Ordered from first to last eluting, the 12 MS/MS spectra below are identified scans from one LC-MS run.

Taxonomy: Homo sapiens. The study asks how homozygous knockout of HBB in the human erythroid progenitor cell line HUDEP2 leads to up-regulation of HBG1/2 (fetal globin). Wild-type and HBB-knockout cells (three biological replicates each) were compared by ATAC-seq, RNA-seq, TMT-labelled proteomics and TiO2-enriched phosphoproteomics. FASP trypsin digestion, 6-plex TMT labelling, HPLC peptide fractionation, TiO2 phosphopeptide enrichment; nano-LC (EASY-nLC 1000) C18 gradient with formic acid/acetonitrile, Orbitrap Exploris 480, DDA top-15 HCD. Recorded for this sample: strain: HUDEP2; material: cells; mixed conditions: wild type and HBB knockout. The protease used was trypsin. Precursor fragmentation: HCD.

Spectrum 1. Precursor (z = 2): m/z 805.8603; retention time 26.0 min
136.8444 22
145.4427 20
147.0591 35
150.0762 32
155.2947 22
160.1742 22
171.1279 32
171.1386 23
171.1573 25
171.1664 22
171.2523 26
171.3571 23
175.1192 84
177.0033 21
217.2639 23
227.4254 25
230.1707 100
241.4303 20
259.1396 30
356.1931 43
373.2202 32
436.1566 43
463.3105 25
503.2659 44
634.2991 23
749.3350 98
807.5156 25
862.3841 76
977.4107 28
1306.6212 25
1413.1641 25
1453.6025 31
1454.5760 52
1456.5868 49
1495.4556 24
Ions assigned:
y1 +R 175.1192
y3 +PT 373.2202
y7 862.3841
b3 +[+229.1629]-GSE 503.2659
b5 +MD 749.3350
y2-NH3 259.1396
y3-NH3 356.1931
intact tag 230.1707
Best candidate: [+229.1629]-GSEMDNNC[+71.0371]SPTR [90%]

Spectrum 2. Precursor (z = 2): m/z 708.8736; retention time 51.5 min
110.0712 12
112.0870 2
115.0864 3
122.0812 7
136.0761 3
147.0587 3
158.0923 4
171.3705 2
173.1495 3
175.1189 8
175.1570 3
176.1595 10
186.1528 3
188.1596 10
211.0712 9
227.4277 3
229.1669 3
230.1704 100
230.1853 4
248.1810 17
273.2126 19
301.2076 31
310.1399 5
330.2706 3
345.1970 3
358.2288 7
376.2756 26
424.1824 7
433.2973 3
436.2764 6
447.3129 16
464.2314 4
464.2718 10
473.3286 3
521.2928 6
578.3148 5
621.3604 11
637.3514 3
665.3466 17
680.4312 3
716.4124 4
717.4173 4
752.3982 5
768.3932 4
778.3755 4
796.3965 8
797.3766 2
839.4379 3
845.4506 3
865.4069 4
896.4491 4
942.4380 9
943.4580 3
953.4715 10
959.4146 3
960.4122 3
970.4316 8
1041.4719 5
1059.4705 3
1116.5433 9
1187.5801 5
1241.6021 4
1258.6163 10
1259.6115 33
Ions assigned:
y1 +K[+229.1629] 376.2756
y2 +A 447.3129
y3 +C[+71.0371] 621.3604
y4 +M 752.3982
y5 +S 839.4379
y6 +G 896.4491
y7 +G 953.4715
y8 +Y 1116.5433
b1 +[+229.1629]-A 301.2076
b2 +Y 464.2718
b3 +G 521.2928
b4 +G 578.3148
b5 +S 665.3466
b7 +MC[+71.0371] 970.4316
b8 +A 1041.4719
b6-H2O 778.3755
a1 273.2126
a2 436.2764
a5 637.3514
a7 942.4380
imm. Y 136.0761
intact tag 230.1704
Best candidate: [+229.1629]-AYGGSMC[+71.0371]AK[+229.1629] [90%]

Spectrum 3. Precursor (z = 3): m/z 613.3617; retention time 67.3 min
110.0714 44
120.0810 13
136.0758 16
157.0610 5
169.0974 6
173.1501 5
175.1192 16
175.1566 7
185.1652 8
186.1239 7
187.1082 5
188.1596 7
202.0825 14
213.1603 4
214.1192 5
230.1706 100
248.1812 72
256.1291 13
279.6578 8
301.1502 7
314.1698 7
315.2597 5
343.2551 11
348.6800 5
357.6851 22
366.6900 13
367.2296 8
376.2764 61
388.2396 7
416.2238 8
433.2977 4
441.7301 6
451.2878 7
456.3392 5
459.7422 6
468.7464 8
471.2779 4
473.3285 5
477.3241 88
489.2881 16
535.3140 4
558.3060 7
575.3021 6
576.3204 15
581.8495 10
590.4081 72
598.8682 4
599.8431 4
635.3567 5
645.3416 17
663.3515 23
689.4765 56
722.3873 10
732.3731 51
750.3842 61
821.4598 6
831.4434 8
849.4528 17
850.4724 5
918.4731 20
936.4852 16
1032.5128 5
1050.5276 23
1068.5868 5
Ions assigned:
y1 +K[TMT6plex] 376.2764
y2 +T 477.3241
y3 +I 590.4081
y4 +V 689.4765
b2 +[TMT6plex]-SA 388.2396
b3 +T 489.2881
b4 +S 576.3204
b5 +S 663.3515
b6 +S 750.3842
b7 +V 849.4528
b8 +S 936.4852
b9 +N 1050.5276
b3-H2O 471.2779
b4-H2O 558.3060
b5-H2O 645.3416
b6-H2O 732.3731
b7-H2O 831.4434
b8-H2O 918.4731
b9-H2O 1032.5128
a5 635.3567
a6 722.3873
a7 821.4598
int SV-H2O 169.0974
int VI-CO 185.1652
int NV-CO 186.1239
int SV 187.1082
int SN 202.0825
int VI 213.1603
int NV 214.1192
int VSN 301.1502
intact tag 230.1706
Best candidate: [TMT6plex]-SATSSSVSNVVITK[TMT6plex] [99%]
Molecular formula: C73[13C]8H142N18[15N]2O27
Backbone bonds with an ion: 12 of 13
Order not fixed by the main ion series: S1-A2

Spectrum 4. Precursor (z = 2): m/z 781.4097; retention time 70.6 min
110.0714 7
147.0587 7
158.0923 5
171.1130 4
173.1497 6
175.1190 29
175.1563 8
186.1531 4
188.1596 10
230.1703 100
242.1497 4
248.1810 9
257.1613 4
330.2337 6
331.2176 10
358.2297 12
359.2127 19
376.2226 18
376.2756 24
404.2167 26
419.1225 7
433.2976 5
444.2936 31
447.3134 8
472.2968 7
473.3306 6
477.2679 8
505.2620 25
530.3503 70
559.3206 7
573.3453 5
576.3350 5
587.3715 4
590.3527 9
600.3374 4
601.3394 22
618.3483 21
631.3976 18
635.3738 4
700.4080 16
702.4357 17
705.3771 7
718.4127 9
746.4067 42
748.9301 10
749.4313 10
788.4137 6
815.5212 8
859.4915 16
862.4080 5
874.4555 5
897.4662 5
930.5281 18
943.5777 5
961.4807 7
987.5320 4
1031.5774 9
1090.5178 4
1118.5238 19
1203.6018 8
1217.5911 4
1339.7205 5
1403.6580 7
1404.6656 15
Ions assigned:
y1 +R 175.1190
y4 +VAV 444.2936
y5 +D 559.3206
y7 +C[+71.0371]E 862.4080
y8 +V 961.4807
y9 +E 1090.5178
y10 +L 1203.6018
b1 +[+229.1629]-E 359.2127
b2 +L 472.2968
b3 +E 601.3394
b4 +V 700.4080
b5 +C[+71.0371] 874.4555
b7 +ED 1118.5238
b8 +V 1217.5911
y1-NH3 158.0923
y2-NH3 257.1613
a1 331.2176
a3 573.3453
int C[+71.0371]ED 419.1225
intact tag 230.1703
Best candidate: [+229.1629]-ELEVC[+71.0371]EDVAVR [90%]

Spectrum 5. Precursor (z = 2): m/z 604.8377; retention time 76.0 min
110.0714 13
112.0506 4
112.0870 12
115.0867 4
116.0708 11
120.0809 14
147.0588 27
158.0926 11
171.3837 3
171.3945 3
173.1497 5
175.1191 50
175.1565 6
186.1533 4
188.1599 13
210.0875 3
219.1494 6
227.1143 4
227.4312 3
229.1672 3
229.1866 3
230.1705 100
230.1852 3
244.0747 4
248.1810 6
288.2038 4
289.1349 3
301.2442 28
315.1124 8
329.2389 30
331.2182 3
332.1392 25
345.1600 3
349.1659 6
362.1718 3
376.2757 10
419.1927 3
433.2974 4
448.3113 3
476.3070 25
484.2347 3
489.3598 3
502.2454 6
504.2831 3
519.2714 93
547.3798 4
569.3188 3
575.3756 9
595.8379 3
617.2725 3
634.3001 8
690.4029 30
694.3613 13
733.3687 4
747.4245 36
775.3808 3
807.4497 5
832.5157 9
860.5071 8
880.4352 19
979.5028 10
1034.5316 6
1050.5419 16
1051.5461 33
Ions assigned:
y1 +R 175.1191
y2 +C[+71.0371] 349.1659
y4 +GL 519.2714
y5 +D 634.3001
y6 +V 733.3687
y7 +F 880.4352
b1 +[+229.1629]-V 329.2389
b2 +F 476.3070
b3 +V 575.3756
b4 +D 690.4029
b5 +G 747.4245
b6 +L 860.5071
y1-NH3 158.0926
y2-NH3 332.1392
y4-NH3 502.2454
y5-NH3 617.2725
a1 301.2442
a2 448.3113
a3 547.3798
a6 832.5157
precursor-H2O^2+ 595.8379
int GLC[+71.0371] 345.1600
int FVD 362.1718
int FVDG 419.1927
imm. R-NH3 112.0870
imm. F 120.0809
intact tag 230.1705
Best candidate: [+229.1629]-VFVDGLC[+71.0371]R [90%]

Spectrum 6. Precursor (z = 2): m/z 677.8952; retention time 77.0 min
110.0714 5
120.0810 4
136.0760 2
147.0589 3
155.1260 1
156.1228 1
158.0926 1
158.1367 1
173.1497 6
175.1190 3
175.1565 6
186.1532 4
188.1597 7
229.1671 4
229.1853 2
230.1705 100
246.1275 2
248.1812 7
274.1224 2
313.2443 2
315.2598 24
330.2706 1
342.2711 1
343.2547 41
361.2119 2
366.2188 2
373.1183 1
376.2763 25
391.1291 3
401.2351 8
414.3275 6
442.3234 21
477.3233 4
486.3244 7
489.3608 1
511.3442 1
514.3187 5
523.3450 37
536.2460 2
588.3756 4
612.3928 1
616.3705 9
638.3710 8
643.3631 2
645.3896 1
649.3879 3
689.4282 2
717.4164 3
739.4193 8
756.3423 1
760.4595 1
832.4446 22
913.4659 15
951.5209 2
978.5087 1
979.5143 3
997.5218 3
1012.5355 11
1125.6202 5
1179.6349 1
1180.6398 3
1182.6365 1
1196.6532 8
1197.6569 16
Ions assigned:
y1 +K[+229.1629] 376.2763
y2 +F 523.3450
y3 +D 638.3710
y4 +T 739.4193
y5 +C[+71.0371] 913.4659
y6 +V 1012.5355
b1 +[+229.1629]-L 343.2547
b2 +V 442.3234
b3 +C[+71.0371] 616.3705
b4 +T 717.4164
b5 +D 832.4446
b6 +F 979.5143
y4-H2O^2+ 361.2119
a1 315.2598
a2 414.3275
a3 588.3756
a6 951.5209
int VC[+71.0371]-CO 246.1275
int VC[+71.0371] 274.1224
int C[+71.0371]TD-H2O 373.1183
int C[+71.0371]TD 391.1291
imm. F 120.0810
intact tag 230.1705
Best candidate: [+229.1629]-LVC[+71.0371]TDFK[+229.1629] [90%]

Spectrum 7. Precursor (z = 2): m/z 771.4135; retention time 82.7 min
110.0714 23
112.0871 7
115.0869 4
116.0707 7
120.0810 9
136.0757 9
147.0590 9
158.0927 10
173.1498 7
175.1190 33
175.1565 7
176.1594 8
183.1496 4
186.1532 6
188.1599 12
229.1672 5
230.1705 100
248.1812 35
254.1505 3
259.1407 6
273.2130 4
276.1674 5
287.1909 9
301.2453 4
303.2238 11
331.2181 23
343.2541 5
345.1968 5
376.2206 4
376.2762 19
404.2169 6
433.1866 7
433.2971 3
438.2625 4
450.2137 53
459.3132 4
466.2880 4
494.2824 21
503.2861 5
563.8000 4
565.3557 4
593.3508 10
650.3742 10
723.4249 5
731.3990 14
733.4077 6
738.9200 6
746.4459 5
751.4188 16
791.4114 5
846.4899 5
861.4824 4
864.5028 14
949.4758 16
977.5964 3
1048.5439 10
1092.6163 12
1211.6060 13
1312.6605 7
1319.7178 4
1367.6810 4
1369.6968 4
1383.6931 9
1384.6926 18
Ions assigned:
y1 +R 175.1190
y2 +T 276.1674
y3 +C[+71.0371] 450.2137
y6 +LLD 791.4114
y8 +GT 949.4758
y9 +V 1048.5439
y10 +Y 1211.6060
b1 +[+229.1629]-T 331.2181
b2 +Y 494.2824
b3 +V 593.3508
b4 +G 650.3742
b5 +T 751.4188
b6 +L 864.5028
b7 +L 977.5964
b8 +D 1092.6163
y1-NH3 158.0927
y2-NH3 259.1407
y3-NH3 433.1866
b5-H2O 733.4077
b6-H2O 846.4899
a1 303.2238
a2 466.2880
a3 565.3557
a5 723.4249
imm. R-NH3 112.0871
imm. Y 136.0757
intact tag 230.1705
Best candidate: [+229.1629]-TYVGTLLDC[+71.0371]TR [90%]

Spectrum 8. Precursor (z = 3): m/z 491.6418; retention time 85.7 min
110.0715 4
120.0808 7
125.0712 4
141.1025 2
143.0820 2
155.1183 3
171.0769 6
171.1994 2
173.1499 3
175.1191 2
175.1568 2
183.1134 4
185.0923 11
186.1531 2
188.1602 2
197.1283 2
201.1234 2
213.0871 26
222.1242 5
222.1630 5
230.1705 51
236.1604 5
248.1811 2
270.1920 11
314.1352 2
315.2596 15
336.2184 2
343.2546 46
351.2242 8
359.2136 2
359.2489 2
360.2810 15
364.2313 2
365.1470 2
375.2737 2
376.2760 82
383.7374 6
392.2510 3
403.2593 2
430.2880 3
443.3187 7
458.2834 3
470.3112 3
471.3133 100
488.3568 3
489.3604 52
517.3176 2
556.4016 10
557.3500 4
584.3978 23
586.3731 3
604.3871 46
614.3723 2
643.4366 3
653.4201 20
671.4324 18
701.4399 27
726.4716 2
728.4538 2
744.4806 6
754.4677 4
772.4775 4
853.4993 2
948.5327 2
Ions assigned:
y1 +K[TMT6plex] 376.2760
y2 +I 489.3604
y3 +D 604.3871
y4 +P 701.4399
y4^2+ 351.2242
b1 +[TMT6plex]-L 343.2546
b2 +Q 471.3133
b3 +I 584.3978
b4 +S 671.4324
b5 +T 772.4775
y1-NH3 359.2489
y3-H2O 586.3731
b4-H2O 653.4201
b5-H2O 754.4677
a1 315.2596
a2 443.3187
a3 556.4016
a4 643.4366
a5 744.4806
int IS-H2O 183.1134
int PD-CO 185.0923
int IS 201.1234
int PD 213.0871
int TPD 314.1352
intact tag 230.1705
Best candidate: [TMT6plex]-LQISTPDIK[TMT6plex] [99%]
Molecular formula: C61[13C]8H119N13[15N]2O19
Backbone bonds with an ion: 8 of 8
Order not fixed by the main ion series: none

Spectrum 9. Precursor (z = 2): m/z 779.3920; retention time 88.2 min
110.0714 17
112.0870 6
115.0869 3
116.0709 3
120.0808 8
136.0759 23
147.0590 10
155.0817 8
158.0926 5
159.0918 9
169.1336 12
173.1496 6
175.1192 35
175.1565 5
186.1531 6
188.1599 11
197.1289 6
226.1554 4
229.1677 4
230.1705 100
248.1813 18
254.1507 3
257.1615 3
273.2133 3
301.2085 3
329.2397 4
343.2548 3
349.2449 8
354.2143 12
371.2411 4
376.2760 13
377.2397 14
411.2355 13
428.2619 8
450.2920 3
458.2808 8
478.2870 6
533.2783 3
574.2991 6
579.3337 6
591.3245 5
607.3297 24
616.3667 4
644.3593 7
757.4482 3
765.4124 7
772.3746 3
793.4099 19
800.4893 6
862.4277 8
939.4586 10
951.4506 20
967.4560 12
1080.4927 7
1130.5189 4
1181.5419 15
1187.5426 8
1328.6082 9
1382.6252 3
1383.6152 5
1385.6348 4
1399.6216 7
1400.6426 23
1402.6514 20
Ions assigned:
y1 +R 175.1192
y3 +PV 371.2411
y4 +G 428.2619
y5 +Y 591.3245
y7 +WC[+71.0371] 951.4506
y8 +E 1080.4927
y9 +T 1181.5419
b1 +[+229.1629]-F 377.2397
b2 +T 478.2870
b3 +E 607.3297
b4 +W 793.4099
b5 +C[+71.0371] 967.4560
b6 +Y 1130.5189
b7 +G 1187.5426
y1-NH3 158.0926
y2-NH3 257.1615
y3-NH3 354.2143
y4-NH3 411.2355
y5-NH3 574.2991
a1 349.2449
a2 450.2920
a3 579.3337
a4 765.4124
a5 939.4586
int GP 155.0817
int PV-CO 169.1336
int PV 197.1289
int GPV 254.1507
imm. R-NH3 112.0870
imm. F 120.0808
imm. Y 136.0759
imm. W 159.0918
intact tag 230.1705
Best candidate: [+229.1629]-FTEWC[+71.0371]YGPVR [90%]

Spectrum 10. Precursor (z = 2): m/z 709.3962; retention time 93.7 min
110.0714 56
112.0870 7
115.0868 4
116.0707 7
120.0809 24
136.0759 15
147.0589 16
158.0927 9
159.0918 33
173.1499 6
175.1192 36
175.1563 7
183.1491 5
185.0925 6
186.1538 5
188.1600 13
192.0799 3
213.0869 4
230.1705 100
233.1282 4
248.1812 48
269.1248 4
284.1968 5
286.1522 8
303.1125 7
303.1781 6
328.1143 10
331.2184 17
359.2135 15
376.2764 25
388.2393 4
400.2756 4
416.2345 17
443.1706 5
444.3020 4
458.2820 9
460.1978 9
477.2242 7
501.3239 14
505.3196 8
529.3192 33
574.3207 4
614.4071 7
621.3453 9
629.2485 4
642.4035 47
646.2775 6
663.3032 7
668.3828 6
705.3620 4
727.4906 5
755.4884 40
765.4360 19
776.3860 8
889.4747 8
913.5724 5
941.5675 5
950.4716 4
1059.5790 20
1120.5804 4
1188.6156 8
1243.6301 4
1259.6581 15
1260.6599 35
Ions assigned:
y1 +R 175.1192
y2 +Q 303.1781
y3 +C[+71.0371] 477.2242
y4 +W 663.3032
y5 +L 776.3860
y6 +L 889.4747
y8 +GL 1059.5790
b1 +[+229.1629]-E 359.2135
b2 +G 416.2345
b3 +L 529.3192
b4 +L 642.4035
b5 +L 755.4884
b6 +W 941.5675
y1-NH3 158.0927
y2-NH3 286.1522
y3-NH3 460.1978
y4-NH3 646.2775
a1 331.2184
a2 388.2393
a3 501.3239
a4 614.4071
a5 727.4906
a6 913.5724
int GLL 284.1968
imm. R-NH3 112.0870
imm. W 159.0918
intact tag 230.1705
Best candidate: [+229.1629]-EGLLLWC[+71.0371]QR [90%]

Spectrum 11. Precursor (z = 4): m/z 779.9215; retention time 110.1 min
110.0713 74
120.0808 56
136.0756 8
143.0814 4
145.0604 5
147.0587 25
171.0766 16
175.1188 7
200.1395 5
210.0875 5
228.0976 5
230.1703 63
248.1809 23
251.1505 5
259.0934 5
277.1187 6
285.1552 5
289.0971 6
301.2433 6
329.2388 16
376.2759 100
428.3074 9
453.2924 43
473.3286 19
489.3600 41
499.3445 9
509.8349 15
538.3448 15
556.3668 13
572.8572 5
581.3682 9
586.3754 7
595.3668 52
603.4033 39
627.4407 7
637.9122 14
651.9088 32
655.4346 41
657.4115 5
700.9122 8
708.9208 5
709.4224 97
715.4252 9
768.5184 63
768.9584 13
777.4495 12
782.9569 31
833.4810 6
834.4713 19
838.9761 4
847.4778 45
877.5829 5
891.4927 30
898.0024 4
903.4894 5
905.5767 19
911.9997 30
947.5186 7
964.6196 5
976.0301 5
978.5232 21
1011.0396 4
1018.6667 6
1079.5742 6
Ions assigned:
y1 +K[+229.1629] 376.2759
y2 +L 489.3600
y3 +N 603.4033
y4 +C[+71.0371] 777.4495
y5 +G 834.4713
y6 +G 891.4927
y7 +S 978.5232
y8 +T 1079.5742
b1 +[+229.1629]-V 329.2388
b2 +V 428.3074
b3 +A 499.3445
b4 +G 556.3668
b5 +V 655.4346
b6 +L 768.5184
b7 +H 905.5767
b7^2+ 453.2924
b8 +L 1018.6667
b8^2+ 509.8349
b9^2+ +G 538.3448
b10^2+ +N 595.3668
b11^2+ +I 651.9088
b12^2+ +D 709.4224
b13^2+ +F 782.9569
b14^2+ +E 847.4778
b15^2+ +E 911.9997
b16^2+ +A 947.5186
b17^2+ +G 976.0301
y3-NH3 586.3754
b12-NH3^2+ 700.9122
b15-NH3^2+ 903.4894
b18-NH3^2+ 1011.0396
a1 301.2433
a5 627.4407
a7 877.5829
int GS 145.0604
int LH 251.1505
int EE 259.0934
int FE 277.1187
int LGN 285.1552
int C[+71.0371]N 289.0971
imm. H 110.0713
imm. F 120.0808
intact tag 230.1703
Best candidate: [+229.1629]-VVAGVLHLGNIDFEEAGSTSGGC[+71.0371]NLK[+229.1629] [90%]

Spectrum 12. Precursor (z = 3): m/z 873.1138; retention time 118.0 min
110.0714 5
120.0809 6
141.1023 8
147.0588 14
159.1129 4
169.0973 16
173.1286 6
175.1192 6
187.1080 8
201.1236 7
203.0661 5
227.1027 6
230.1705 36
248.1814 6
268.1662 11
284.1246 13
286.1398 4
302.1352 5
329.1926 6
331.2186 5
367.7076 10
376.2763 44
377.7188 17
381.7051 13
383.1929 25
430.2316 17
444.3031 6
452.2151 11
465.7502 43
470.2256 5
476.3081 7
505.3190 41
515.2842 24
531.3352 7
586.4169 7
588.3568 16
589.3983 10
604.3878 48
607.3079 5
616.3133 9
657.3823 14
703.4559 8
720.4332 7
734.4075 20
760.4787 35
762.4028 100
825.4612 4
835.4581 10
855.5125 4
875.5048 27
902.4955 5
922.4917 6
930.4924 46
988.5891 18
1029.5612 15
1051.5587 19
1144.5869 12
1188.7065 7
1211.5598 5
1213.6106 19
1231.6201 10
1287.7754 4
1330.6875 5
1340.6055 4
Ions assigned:
y1 +R 175.1192
y6 825.4612
y8 +PE 1051.5587
b2 +[+229.1629]-VF 476.3081
b3 +I 589.3983
b4 +M 720.4332
b5 +D 835.4581
b6 +S 922.4917
b8 +C[+71.0371]D 1211.5598
b9 +E 1340.6055
imm. F 120.0809
intact tag 230.1705
Best candidate: [+229.1629]-VFIMDSC[+71.0371]DELIPEYLNFIR [90%]